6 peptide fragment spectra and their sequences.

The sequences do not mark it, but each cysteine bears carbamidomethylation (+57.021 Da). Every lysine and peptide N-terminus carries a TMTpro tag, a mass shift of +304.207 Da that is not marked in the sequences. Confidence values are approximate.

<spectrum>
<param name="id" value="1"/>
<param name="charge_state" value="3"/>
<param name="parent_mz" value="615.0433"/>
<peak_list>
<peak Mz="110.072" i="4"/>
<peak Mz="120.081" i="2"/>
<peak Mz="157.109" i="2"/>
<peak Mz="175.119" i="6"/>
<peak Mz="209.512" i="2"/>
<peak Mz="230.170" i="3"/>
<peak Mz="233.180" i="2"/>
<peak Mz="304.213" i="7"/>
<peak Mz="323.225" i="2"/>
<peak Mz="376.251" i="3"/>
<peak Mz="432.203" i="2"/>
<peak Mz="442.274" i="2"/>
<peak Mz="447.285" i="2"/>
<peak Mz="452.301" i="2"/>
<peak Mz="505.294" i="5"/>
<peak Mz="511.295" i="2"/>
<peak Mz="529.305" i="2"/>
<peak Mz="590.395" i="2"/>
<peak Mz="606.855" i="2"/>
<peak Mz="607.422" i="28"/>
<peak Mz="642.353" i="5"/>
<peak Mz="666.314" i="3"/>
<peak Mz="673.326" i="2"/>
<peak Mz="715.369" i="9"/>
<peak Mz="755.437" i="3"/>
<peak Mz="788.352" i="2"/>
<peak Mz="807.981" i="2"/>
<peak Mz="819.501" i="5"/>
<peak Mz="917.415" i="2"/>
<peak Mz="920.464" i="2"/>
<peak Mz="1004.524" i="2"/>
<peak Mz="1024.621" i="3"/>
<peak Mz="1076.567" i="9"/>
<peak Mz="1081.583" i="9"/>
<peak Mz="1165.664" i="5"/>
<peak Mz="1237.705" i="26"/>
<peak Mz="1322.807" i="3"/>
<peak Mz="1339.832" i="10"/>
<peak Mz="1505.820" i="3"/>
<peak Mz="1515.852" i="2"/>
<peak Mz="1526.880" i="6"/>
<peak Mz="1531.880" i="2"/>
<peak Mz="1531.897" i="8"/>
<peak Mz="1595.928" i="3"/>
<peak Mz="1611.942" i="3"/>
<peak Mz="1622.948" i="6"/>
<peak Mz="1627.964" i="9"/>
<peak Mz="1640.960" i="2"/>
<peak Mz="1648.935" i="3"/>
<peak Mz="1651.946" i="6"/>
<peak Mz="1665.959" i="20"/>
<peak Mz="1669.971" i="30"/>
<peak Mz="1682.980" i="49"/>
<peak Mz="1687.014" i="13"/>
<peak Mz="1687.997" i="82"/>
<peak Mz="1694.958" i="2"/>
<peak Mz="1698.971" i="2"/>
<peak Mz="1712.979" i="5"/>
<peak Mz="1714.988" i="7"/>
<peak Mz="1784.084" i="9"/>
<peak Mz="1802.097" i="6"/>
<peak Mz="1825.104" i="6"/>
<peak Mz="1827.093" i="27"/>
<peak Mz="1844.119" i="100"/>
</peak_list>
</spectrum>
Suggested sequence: AEHILRPDKR
Estimated confidence: 0.90
Runners-up: none in contention
Molecular formula: C69[13C]14H141N21[15N]4O21 | Precursor mass error: -0.2 ppm | Bond coverage: 7 of 9
Peak assignments:
m/z 175.119: y1
m/z 607.422: y2
m/z 304.213: y2^2
m/z 819.501: y4
m/z 376.251: b1
m/z 505.294: b2
m/z 642.353: b3
m/z 755.437: b4
m/z 1024.621: b6
m/z 157.109: y1-H2O
m/z 590.395: y2-NH3
m/z 110.072: Imm-H

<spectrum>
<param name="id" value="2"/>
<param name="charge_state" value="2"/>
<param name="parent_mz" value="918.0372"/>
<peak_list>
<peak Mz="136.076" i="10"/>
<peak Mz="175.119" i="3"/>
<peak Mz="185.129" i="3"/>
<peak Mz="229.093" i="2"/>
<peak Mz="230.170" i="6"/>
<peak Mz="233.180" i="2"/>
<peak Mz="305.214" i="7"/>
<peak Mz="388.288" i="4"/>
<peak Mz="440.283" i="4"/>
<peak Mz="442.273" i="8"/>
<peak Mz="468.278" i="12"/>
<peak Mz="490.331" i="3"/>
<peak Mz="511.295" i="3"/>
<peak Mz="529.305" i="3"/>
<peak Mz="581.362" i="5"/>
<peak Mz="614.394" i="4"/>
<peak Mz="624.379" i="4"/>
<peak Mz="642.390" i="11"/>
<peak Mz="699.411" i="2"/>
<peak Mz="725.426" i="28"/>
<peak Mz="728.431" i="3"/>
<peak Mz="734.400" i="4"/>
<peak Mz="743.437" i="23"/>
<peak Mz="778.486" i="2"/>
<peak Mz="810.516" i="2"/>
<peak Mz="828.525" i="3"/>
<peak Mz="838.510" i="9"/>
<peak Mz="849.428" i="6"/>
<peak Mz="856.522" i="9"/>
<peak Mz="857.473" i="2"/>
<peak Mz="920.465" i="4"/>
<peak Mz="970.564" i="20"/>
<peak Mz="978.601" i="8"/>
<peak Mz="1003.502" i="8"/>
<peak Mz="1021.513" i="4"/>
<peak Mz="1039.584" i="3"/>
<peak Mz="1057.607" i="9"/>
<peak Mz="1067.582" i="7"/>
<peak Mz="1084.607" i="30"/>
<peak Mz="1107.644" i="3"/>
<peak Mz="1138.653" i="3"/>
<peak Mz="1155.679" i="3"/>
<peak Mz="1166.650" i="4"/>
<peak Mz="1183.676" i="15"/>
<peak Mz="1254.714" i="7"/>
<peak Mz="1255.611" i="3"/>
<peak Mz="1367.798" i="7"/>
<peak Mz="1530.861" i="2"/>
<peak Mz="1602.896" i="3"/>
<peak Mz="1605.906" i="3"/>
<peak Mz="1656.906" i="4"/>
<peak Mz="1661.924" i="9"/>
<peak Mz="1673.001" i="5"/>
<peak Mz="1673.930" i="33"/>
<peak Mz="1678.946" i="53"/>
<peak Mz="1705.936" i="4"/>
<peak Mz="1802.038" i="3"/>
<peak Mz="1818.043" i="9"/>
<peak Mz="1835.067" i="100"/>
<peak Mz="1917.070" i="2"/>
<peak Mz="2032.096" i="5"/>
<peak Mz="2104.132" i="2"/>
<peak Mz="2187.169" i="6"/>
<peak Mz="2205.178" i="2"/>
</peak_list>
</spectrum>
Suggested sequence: YIFESLGNKR
Estimated confidence: 0.90
Runners-up: none in contention
Molecular formula: C72[13C]14H137N17[15N]4O22 | Precursor mass error: +0.0 ppm | Bond coverage: 6 of 9
Peak assignments:
m/z 175.119: y1
m/z 778.486: y4
m/z 978.601: y6
m/z 1107.644: y7
m/z 1254.714: y8
m/z 1367.798: y9
m/z 468.278: b1
m/z 581.362: b2
m/z 728.431: b3
m/z 857.473: b4
m/z 1039.584: b6-H2O
m/z 440.283: a1
m/z 1835.067: precursor
m/z 136.076: Imm-Y
m/z 305.214: cleaved tag

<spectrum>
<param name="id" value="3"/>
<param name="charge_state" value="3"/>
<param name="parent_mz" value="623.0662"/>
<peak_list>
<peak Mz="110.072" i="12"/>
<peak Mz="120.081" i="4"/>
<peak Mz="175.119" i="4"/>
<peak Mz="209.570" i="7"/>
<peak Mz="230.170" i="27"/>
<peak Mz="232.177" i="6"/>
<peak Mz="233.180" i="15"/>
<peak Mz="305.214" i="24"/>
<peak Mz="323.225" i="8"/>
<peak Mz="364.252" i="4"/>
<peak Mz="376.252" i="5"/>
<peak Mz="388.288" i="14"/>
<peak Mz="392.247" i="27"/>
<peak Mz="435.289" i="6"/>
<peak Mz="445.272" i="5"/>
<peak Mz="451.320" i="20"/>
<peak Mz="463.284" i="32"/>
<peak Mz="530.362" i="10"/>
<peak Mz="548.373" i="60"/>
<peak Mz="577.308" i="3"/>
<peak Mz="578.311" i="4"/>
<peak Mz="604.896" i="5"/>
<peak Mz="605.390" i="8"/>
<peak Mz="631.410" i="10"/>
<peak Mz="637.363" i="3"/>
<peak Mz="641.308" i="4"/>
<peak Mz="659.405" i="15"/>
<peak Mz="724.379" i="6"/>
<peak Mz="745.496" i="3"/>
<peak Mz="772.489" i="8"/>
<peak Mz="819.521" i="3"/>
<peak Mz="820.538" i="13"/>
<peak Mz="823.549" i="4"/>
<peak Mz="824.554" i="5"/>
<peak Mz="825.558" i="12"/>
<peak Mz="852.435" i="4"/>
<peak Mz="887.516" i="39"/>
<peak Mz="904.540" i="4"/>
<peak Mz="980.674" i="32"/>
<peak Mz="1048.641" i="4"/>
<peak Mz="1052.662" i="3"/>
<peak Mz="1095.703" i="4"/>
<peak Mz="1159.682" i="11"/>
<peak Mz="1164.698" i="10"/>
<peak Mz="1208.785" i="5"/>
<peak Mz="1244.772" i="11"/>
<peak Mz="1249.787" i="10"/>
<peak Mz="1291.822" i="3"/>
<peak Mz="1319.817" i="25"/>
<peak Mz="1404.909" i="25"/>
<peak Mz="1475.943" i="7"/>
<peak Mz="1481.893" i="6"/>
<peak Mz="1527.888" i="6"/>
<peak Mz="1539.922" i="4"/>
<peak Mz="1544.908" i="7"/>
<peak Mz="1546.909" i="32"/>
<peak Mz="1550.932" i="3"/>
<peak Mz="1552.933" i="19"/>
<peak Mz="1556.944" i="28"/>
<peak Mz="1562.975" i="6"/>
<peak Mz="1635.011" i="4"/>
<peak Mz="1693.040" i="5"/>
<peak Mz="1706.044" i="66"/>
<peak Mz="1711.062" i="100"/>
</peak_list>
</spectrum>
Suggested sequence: SAPVLDKPK
Estimated confidence: 0.99
Runners-up: none in contention
Molecular formula: C67[13C]21H150N14[15N]6O22 | Precursor mass error: +0.4 ppm | Bond coverage: 7 of 8
Peak assignments:
m/z 451.320: y1
m/z 548.373: y2
m/z 980.674: y3
m/z 1095.703: y4
m/z 1208.785: y5
m/z 604.896: y5^2
m/z 1404.909: y7
m/z 1475.943: y8
m/z 392.247: b1
m/z 463.284: b2
m/z 659.405: b4
m/z 772.489: b5
m/z 887.516: b6
m/z 1319.817: b7
m/z 530.362: y2-H2O
m/z 445.272: b2-H2O
m/z 364.252: a1
m/z 435.289: a2
m/z 631.410: a4
m/z 1291.822: a7
m/z 305.214: cleaved tag

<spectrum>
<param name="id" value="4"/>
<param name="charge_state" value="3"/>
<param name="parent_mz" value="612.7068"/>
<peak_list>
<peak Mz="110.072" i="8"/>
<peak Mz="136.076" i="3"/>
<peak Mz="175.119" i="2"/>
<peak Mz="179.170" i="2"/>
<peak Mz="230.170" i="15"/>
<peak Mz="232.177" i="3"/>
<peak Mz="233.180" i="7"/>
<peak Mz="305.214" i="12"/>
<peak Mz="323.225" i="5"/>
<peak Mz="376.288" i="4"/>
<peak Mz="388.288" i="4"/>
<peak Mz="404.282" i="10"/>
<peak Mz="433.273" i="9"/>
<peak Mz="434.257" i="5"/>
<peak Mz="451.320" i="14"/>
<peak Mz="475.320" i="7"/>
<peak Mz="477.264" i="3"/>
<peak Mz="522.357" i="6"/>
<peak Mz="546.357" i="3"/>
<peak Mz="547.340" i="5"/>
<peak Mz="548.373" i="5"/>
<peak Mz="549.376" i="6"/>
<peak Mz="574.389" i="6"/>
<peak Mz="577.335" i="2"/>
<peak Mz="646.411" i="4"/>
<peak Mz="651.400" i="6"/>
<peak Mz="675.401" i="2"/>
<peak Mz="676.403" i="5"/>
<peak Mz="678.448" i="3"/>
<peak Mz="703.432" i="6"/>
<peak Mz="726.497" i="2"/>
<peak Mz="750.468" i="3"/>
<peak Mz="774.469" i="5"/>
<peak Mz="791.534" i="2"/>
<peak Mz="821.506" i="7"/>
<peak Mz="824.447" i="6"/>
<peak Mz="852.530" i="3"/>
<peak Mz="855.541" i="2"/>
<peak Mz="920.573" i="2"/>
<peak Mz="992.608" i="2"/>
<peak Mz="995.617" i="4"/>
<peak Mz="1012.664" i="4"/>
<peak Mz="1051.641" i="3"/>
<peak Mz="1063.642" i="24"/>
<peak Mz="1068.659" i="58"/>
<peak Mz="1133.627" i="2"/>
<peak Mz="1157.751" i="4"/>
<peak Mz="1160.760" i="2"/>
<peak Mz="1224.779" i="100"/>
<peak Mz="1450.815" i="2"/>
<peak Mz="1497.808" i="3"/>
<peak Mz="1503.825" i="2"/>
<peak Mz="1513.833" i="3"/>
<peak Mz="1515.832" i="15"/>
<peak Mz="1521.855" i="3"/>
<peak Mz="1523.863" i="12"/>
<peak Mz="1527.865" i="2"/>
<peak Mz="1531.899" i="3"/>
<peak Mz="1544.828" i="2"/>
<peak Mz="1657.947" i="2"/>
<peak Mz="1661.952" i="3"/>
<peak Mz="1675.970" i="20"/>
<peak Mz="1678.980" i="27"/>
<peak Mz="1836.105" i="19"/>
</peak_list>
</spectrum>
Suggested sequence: QIYDEKK
Estimated confidence: 0.90
Runners-up: none in contention
Molecular formula: C65[13C]21H141N13[15N]6O23 | Precursor mass error: +0.6 ppm | Bond coverage: 4 of 6
Peak assignments:
m/z 451.320: y1
m/z 1012.664: y3
m/z 433.273: b1
m/z 546.357: b2
m/z 824.447: b4
m/z 1836.105: precursor
m/z 136.076: Imm-Y
m/z 305.214: cleaved tag

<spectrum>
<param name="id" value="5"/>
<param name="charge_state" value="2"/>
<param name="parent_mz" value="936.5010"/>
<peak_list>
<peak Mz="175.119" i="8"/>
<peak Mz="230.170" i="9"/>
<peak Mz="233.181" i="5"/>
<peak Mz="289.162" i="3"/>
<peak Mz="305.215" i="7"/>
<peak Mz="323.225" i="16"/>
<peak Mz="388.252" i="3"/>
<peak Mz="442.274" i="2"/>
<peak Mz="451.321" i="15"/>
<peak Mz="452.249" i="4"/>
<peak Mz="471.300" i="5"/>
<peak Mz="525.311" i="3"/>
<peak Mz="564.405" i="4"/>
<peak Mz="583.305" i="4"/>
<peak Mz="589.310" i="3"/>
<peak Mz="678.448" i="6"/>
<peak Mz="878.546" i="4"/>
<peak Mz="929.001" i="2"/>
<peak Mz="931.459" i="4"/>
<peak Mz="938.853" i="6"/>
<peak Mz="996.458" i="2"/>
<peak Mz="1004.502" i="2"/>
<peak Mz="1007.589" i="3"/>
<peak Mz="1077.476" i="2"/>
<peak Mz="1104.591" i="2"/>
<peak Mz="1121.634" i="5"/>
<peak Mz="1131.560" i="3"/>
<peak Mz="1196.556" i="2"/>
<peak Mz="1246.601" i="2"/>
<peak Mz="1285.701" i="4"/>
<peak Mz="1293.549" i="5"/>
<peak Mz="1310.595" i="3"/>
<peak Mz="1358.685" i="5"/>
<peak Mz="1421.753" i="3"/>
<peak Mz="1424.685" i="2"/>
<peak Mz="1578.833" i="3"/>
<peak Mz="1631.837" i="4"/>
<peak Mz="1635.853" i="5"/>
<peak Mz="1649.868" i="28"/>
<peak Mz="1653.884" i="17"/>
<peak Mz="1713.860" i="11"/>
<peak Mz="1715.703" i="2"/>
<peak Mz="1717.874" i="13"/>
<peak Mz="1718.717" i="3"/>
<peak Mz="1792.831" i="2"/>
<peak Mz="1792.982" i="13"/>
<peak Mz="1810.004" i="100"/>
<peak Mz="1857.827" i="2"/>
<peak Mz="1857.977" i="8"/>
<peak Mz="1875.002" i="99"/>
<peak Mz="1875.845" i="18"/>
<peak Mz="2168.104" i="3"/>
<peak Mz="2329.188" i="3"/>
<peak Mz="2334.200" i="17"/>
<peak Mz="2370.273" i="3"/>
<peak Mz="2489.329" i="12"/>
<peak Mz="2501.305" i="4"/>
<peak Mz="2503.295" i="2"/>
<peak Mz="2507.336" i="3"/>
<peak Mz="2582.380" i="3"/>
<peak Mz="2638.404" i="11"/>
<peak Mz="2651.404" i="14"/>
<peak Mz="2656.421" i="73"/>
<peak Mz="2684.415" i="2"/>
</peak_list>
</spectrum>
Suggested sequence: M[Oxidation]HYNEAQNIK
Estimated confidence: 0.90
Runners-up: none in contention
Molecular formula: C69[13C]14H132N18[15N]4O24S | Precursor mass error: +1.0 ppm | Bond coverage: 5 of 9
Peak assignments:
m/z 451.321: y1
m/z 564.405: y2
m/z 678.448: y3
m/z 452.249: b1
m/z 589.310: b2
m/z 525.311: b2-CH4SO
m/z 931.459: b5-CH4SO
m/z 305.215: cleaved tag

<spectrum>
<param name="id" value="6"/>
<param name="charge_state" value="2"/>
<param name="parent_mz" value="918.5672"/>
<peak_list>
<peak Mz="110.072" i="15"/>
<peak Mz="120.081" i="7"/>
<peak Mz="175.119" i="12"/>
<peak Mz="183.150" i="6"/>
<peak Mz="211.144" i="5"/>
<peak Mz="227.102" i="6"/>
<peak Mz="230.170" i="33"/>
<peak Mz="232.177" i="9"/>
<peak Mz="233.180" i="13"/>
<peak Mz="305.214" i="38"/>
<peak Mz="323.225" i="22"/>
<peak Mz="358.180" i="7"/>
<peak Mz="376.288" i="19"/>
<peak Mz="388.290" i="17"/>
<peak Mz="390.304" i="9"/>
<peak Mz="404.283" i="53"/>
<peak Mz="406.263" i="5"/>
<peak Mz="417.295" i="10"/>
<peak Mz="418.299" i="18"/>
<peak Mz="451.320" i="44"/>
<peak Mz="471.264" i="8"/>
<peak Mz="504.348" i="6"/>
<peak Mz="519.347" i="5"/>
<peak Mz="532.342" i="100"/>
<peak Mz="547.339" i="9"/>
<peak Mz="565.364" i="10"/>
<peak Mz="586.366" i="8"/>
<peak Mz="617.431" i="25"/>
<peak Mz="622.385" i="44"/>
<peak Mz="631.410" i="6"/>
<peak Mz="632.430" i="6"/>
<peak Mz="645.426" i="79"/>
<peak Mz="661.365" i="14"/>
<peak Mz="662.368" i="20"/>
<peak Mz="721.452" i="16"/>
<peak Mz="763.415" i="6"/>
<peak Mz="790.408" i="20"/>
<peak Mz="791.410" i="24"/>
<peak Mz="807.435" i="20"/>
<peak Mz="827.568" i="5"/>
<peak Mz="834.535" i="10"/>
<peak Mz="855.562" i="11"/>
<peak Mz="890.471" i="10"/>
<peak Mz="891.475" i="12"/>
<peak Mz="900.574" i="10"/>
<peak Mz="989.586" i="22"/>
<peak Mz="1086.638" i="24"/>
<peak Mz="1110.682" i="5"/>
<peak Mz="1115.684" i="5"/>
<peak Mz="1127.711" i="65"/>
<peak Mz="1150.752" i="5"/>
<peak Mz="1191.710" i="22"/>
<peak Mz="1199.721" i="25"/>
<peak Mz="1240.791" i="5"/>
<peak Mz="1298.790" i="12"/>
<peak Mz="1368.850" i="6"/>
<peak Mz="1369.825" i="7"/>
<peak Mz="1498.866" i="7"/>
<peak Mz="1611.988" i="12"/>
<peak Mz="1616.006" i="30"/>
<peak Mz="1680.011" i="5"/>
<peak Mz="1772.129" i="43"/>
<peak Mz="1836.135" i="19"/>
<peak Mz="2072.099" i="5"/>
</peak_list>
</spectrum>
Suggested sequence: VQIPIM[Oxidation]LVGNK
Estimated confidence: 0.99
Runners-up: none in contention
Molecular formula: C71[13C]14H148N16[15N]4O21S | Precursor mass error: -0.1 ppm | Bond coverage: 9 of 10
Peak assignments:
m/z 451.320: y1
m/z 565.364: y2
m/z 622.385: y3
m/z 721.452: y4
m/z 834.535: y5
m/z 1191.710: y8
m/z 404.283: b1
m/z 532.342: b2
m/z 645.426: b3
m/z 855.562: b5
m/z 1115.684: b7
m/z 1127.711: y8-CH4SO
m/z 1240.791: y9-CH4SO
m/z 1368.850: y10-CH4SO
m/z 1150.752: b8-CH4SO
m/z 376.288: a1
m/z 504.348: a2
m/z 617.431: a3
m/z 827.568: a5
m/z 1836.135: precursor
m/z 358.180: internal PIM[Oxidation]
m/z 471.264: internal IPIM[Oxidation]
m/z 305.214: cleaved tag

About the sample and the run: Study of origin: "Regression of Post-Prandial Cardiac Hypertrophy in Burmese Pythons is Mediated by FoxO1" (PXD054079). Sample origin: Python bivittatus. Digestion of the proteins employed trypsin. Instrument used: Q Exactive HF-X. Fragments with a clear isotope pattern were recalculated as singly charged ions.